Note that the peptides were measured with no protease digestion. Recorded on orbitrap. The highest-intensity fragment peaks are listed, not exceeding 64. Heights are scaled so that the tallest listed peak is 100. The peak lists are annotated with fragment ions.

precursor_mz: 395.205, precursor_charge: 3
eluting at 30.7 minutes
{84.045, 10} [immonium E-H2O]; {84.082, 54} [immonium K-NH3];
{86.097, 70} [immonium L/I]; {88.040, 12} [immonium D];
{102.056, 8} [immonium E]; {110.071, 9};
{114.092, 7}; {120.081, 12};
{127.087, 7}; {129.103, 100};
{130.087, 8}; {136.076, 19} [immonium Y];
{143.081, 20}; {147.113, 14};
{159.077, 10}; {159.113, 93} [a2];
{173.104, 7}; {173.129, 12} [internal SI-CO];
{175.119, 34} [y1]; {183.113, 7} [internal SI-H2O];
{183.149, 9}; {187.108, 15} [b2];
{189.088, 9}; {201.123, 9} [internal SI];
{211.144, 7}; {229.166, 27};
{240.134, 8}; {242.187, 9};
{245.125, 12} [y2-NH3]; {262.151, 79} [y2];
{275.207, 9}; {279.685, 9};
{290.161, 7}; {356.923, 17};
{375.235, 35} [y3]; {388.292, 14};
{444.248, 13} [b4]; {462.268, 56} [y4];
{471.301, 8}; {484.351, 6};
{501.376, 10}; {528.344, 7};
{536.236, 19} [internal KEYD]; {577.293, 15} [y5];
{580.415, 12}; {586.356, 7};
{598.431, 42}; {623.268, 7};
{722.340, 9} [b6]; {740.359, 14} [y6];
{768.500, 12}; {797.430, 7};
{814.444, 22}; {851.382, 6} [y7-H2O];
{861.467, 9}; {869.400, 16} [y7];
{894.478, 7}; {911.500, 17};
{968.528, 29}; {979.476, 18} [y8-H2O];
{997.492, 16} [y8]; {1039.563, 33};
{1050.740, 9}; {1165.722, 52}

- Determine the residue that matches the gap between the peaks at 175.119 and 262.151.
  The step is 87.032; serine (S) has residue mass 87.032 and matches it.

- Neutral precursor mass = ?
  The m/z less the proton mass (1.00728), all multiplied by 3, is 1182.593 Da.

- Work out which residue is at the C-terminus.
  The residue is arginine (R).

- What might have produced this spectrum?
  SVKEYDSISR
Assignment confidence: 99%
Probably mixed in: DTKKLPIIKK (3+), giving y1 147.113, y2 275.207, y3 388.292, y4 501.376, b5 586.356, y5 598.431